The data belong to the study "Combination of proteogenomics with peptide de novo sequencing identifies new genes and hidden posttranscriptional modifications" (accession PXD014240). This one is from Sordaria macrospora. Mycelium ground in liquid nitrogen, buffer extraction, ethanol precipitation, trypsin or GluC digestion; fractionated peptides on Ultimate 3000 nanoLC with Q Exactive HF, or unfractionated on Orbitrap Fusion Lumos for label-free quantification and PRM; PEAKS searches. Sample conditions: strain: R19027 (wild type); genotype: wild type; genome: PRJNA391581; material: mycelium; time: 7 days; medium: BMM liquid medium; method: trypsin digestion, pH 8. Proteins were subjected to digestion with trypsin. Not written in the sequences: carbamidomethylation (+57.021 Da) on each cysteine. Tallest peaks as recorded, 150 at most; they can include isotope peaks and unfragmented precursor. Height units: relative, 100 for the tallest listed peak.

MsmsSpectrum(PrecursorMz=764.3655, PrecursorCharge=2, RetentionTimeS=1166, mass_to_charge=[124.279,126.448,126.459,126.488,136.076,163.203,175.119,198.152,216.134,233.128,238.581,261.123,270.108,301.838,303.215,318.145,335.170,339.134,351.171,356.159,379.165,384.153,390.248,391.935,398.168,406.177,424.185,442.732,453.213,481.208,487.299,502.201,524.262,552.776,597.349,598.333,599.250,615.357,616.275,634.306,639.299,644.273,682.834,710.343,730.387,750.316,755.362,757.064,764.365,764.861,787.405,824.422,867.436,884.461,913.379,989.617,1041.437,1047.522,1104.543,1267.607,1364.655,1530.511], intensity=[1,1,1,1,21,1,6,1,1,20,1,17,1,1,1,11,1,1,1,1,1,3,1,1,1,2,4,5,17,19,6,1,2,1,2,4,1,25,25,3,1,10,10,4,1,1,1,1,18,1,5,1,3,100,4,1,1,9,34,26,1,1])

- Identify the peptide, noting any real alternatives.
  YPYGYPGDQPSKR (prob. 99%)

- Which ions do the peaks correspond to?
  136.076 (imm(Y)) | 175.119 (y1) | 216.134 (int. SK) | 233.128 (a2) | 261.123 (b2) | 270.108 (int. PGD) | 303.215 (y2) | 318.145 (int. PYG) | 384.153 (int. YGY) | 390.248 (y3) | 398.168 (int. PGDQ) | 406.177 (b3-H2O) | 424.185 (b3) | 442.732 (y8++) | 453.213 (a4) | 481.208 (b4) | 487.299 (y4) | 524.262 (y9++) | 552.776 (y10++) | 597.349 (y5-H2O) | 598.333 (y5-NH3) | 615.357 (y5) | 616.275 (a5) | 634.306 (y11++) | 644.273 (b5) | 682.834 (y12++) | 730.387 (y6) | 755.362 (prec-H2O++) | 764.365 (prec++) | 764.861 (prec++ iso1) | 787.405 (y7) | 867.436 (y8-NH3) | 884.461 (y8) | 913.379 (b8) | 1041.437 (b9) | 1047.522 (y9) | 1104.543 (y10) | 1267.607 (y11) | 1364.655 (y12)

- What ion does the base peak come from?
  m/z 884.461 represents y8, namely the last 8 residues (PGDQPSKR), charge 1+.

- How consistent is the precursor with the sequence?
  The m/z should be 764.3650 in theory, so the error is +0.7 ppm.

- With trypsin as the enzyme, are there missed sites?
  1 left uncut: after K12.